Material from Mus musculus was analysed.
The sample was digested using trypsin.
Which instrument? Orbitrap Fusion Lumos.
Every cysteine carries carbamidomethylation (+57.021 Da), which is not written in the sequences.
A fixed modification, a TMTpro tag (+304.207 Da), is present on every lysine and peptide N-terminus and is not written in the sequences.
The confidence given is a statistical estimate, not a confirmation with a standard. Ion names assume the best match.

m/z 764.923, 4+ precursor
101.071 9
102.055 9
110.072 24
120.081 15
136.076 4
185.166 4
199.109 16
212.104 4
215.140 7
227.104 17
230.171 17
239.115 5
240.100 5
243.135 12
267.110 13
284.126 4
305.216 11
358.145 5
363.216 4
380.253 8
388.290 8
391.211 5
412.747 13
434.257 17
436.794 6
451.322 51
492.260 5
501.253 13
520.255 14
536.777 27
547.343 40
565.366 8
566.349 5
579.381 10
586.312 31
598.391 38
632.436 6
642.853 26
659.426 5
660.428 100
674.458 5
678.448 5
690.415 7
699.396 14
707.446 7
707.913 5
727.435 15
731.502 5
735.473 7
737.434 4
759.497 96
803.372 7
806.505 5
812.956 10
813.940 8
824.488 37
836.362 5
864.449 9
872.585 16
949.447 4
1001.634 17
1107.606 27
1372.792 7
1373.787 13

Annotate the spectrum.
451.322,y1
598.391,y2
727.435,y3
824.488,y4
412.747,y4²⁺
1107.606,y7
434.257,b1
547.343,b2
660.428,b3
759.497,b4
872.585,b5
1001.634,b6
632.436,a3
731.502,a4
199.109,EP-CO internal
212.104,NP internal
215.140,IE-CO internal
227.104,EP internal
239.115,HE-CO internal
243.135,IE internal
267.110,HE internal
284.126,EPG internal
391.211,PGVH internal
520.255,PGVHE internal
102.055,immonium E
110.072,immonium H
120.081,immonium F
305.216,tag ion

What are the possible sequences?
ELLVIELSDNPGVHEPGEPEFK - 99%

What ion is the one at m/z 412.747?
The peak at m/z 412.747 is the ion y4²⁺, which here means the last 4 residues (PEFK), charge 2+.